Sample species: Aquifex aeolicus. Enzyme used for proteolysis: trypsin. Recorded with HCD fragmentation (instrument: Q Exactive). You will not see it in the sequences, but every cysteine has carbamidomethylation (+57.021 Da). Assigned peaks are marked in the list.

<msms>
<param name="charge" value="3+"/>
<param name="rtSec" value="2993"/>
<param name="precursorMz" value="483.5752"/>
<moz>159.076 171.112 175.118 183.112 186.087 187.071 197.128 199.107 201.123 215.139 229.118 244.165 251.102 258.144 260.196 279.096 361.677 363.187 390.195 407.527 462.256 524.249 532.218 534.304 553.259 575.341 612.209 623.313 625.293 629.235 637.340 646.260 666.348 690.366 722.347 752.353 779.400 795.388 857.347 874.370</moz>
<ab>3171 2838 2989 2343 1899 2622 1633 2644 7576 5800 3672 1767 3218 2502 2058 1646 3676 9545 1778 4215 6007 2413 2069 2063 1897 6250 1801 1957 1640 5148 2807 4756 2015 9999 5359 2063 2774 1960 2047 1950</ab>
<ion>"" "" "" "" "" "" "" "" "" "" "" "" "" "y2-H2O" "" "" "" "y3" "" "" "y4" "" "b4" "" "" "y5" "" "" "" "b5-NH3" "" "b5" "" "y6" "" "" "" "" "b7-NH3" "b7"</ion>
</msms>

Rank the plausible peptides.
KCNENIDLVSEK [high]

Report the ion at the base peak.
Ion y6 is the peak at m/z 690.366: the last 6 residues (DLVSEK), charge 1+.

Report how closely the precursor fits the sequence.
Theoretical m/z = 483.5732, thus error = +4.2 ppm.